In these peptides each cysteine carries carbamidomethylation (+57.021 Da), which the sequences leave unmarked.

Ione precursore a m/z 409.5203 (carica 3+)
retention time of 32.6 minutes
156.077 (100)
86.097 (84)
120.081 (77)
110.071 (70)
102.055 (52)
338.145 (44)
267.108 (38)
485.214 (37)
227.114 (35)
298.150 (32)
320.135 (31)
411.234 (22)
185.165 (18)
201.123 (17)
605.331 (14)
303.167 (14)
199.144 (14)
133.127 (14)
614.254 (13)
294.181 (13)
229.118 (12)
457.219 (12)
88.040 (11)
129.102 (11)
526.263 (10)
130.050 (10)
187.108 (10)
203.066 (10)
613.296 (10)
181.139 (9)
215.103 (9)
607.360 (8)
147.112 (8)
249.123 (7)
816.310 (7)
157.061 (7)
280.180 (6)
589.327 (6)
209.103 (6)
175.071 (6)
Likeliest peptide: HEAFESDLAAH (0.99)
Formula: C53H75N15O19 | Theoretical neutral mass: 1225.5364 Da | Error: +2.2 ppm | Neutral mass: 1225.539 Da
What each peak is: L/I immonium 86.097 | D immonium 88.040 | E immonium 102.055 | H immonium 110.071 | F immonium 120.081 | y1 156.077 | internal SD-CO 175.071 | internal DL-CO 201.123 | internal SD 203.066 | y2-H2O 209.103 | y2 227.114 | internal DL 229.118 | b2 267.108 | y3 298.150 | b3-H2O 320.135 | b3 338.145 | y4 411.234 | a4 457.219 | b4 485.214 | y5 526.263 | y6 613.296 | b5 614.254 | b7 816.310

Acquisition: The sample was obtained from Homo sapiens. Conditions of this sample: strain: HCA2-hTert; material: primary fibroblasts; genotype: ATG5 knockout; treatment: heavy SILAC labeling (13C6 Arg, 13C6 Lys); time: 4 days of labeling; medium: SILAC MEM with 15% dialyzed FBS; setting: confluent quiescent culture; fraction: 2. Fragment ions were generated by HCD.